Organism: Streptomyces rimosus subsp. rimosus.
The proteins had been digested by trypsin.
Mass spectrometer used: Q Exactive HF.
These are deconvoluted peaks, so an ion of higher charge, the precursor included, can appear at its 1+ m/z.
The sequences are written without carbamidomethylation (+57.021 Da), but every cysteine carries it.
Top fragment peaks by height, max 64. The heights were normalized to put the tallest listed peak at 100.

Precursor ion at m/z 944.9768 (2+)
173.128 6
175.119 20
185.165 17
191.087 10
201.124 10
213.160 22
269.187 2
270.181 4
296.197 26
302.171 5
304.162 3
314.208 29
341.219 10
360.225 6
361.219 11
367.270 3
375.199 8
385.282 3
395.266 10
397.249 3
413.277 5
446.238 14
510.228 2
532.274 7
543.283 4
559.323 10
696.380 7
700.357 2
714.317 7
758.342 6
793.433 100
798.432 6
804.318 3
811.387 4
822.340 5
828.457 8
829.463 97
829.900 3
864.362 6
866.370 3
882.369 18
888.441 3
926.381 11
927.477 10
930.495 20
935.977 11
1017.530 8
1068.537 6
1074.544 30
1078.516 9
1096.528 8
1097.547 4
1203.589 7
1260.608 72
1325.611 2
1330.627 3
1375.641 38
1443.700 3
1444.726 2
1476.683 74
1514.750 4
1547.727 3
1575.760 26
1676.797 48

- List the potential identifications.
  #1 LVTVTDGEGSHPHLAAER - 0.99

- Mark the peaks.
  175.119 → y1
304.162 → y2
375.199 → y3
446.238 → y4
559.323 → y5
696.380 → y6
793.433 → y7
930.495 → y8
1017.530 → y9
1074.544 → y10
1203.589 → y11
1260.608 → y12
1375.641 → y13
1476.683 → y14
1575.760 → y15
1676.797 → y16
888.441 → y17++
213.160 → b2
314.208 → b3
413.277 → b4
1096.528 → b11
1330.627 → b13
1514.750 → b15
829.900 → y16-H2O++
296.197 → b3-H2O
395.266 → b4-H2O
1078.516 → b11-H2O
185.165 → a2
385.282 → a4
1068.537 → a11
935.977 → parent-H2O++
173.128 → internal VT-CO
201.124 → internal VT
302.171 → internal TVT